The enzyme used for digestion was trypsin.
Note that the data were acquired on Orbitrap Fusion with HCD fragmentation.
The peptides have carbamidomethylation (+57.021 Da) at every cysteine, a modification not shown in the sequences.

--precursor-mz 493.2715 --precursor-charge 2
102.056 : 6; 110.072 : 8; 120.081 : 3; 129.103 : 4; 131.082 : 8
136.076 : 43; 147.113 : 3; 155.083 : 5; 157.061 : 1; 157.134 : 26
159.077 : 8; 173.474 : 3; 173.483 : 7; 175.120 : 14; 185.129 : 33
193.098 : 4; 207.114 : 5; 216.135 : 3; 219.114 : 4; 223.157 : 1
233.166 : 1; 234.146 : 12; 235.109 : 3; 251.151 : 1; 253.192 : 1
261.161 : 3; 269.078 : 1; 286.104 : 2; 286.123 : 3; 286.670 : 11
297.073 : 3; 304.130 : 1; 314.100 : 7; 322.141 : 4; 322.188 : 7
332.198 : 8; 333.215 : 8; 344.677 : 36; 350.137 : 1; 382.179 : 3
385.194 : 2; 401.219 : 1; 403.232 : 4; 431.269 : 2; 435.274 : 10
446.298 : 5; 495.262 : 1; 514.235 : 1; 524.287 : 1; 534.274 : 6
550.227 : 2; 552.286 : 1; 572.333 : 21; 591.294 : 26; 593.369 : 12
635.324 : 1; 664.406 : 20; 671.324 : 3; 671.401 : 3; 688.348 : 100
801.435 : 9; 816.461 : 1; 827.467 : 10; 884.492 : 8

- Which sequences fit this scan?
  TGYAFLVSK
Estimated confidence: 99%

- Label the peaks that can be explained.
  y1 at 147.113 | y2 at 234.146 | y3 at 333.215 | y4 at 446.298 | y5 at 593.369 | y6 at 664.406 | y7 at 827.467 | y8 at 884.492 | b2 at 159.077 | b3 at 322.141 | y1-H2O at 129.103 | y2-H2O at 216.135 | b3-H2O at 304.130 | b6-H2O at 635.324 | a2 at 131.082 | int AFL at 332.198 | int YAF at 382.179 | int AFLV at 431.269 | int YAFL at 495.262 | imm. F at 120.081 | imm. Y at 136.076
Apparently also in the isolation window: ALLPGMVER [z=2] - y1 at 175.120 | b2 at 185.129 | y3 at 403.232 | y4 at 534.274 | y5 at 591.294 | y6 at 688.348 | y7 at 801.435